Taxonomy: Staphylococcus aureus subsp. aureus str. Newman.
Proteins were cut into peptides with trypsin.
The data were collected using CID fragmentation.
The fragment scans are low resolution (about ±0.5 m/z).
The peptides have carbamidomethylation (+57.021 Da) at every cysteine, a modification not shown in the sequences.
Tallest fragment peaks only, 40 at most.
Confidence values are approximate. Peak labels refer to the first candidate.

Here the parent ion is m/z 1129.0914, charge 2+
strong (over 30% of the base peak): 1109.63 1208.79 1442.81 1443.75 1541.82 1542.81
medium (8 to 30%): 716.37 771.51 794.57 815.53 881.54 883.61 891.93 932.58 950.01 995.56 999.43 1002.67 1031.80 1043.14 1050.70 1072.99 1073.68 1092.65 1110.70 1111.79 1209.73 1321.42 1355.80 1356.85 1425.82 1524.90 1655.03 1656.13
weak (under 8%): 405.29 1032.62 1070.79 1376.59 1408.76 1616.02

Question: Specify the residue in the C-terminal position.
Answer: The residue is lysine (K).

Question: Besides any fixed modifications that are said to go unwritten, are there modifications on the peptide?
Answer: Yes - a heavy SILAC label on K19.

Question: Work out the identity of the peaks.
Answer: 405.29 [y3], 794.57 [y6], 881.54 [y7], 995.56 [y8], 1109.63 [y9], 1208.79 [y10], 1355.80 [y11], 1442.81 [y12], 1541.82 [y13], 771.51 [y13 2+], 1655.03 [y14], 891.93 [y15 2+], 999.43 [y17 2+], 716.37 [b6], 815.53 [b7], 1092.65 [y9-NH3], 1425.82 [y12-NH3], 1524.90 [y13-NH3], 1110.70 [y9 isotope], 1209.73 [y10 isotope], 1356.85 [y11 isotope], 1443.75 [y12 isotope], 1542.81 [y13 isotope], 1656.13 [y14 isotope]

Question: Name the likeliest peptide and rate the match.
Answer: LFVDQIVSFVNNSPYEHLK(+8)
Probability correct: 0.99

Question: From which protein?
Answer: FMN-dependent NADPH-azoreductase (azo1, Q50H63), residues 170 to 188; the same sequence is also encoded elsewhere (other genes: 1).

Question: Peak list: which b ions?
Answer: b6 and b7.

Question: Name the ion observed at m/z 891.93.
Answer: m/z 891.93 corresponds to y15 2+, i.e. the last 15 residues (QIVSFVNNSPYEHLK), charge 2+.

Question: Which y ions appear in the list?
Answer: y3, y6, y7, y8, y9, y10, y11, y12, y13, y14, y15 and y17.